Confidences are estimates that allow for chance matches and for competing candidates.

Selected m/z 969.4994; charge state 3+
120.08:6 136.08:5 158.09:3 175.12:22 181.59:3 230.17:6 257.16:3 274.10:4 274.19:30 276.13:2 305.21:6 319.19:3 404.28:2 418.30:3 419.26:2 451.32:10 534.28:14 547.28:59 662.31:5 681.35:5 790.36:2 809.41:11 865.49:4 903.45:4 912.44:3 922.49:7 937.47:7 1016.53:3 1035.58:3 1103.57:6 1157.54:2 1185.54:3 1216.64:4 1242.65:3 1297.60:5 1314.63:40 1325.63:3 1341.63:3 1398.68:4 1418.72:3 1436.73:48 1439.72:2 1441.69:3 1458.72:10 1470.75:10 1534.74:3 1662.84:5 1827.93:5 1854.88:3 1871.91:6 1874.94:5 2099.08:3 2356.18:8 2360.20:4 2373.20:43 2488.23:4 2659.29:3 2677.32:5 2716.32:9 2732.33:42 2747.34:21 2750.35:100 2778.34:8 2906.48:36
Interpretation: [+304.2071]-NDFQLIGIQDGYLSLLQDSGEVR + a sodium ion in place of a proton (+21.982 Da) (site open) (good, 90%)
Observed mass: 2905.476 Da
What each peak is:
mz,ion
120.08,imm F
136.08,imm Y
158.09,y1-17
175.12,y1
257.16,y2-17
274.10,internal SGE
274.19,y2
276.13,internal FQ
305.21,tag ion
419.26,b1
534.28,b2
547.28,y5
662.31,y6
681.35,b3
790.36,y7
809.41,b4
903.45,y8
922.49,b5
1016.53,y9
1035.58,b6
1103.57,y10
1216.64,y11
1418.72,y13-18
1436.73,y13
1470.75,b10
1854.88,y17-17
1871.91,y17
2356.18,y21-17
2360.20,b18
2373.20,y21
2488.23,y22
2906.48,p

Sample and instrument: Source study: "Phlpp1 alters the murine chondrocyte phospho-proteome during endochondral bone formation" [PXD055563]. Taxonomy: Mus musculus. Experimental condition: material: chondrocytes; extract: total protein (unenriched); fraction: 04. Digestion was done with trypsin. Measured on Orbitrap Fusion Lumos.